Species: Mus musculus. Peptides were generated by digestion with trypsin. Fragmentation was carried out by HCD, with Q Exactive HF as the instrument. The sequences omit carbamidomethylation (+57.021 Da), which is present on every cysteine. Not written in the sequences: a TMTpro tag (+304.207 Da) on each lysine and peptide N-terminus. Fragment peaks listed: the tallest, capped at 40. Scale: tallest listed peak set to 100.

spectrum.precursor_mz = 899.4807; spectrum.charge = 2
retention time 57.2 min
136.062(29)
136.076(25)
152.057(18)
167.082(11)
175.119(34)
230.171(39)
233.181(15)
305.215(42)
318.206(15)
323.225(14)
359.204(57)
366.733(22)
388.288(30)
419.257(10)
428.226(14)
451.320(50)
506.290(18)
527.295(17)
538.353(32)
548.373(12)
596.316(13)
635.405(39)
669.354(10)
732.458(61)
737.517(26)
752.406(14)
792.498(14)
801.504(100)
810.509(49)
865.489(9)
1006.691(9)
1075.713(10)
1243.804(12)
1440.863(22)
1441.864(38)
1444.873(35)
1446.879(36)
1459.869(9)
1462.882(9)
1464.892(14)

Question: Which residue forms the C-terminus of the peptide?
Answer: R = arginine.

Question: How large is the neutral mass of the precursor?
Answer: The m/z less the proton mass (1.00728), all multiplied by 2, is 1796.947 Da.

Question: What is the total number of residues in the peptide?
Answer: Residue count: 10.

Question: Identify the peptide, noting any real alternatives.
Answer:
  KLGVS[+79.9663]VS[+79.9663]PSR: 98%

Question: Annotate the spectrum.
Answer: {"359.204": "y3", "305.215": "tag ion", "175.119": "y1", "538.353": "b5-H3PO4^2+", "737.517": "b1", "527.295": "y5-H3PO4", "428.226": "y4-H3PO4", "1075.713": "b5-H3PO4", "1006.691": "b4"}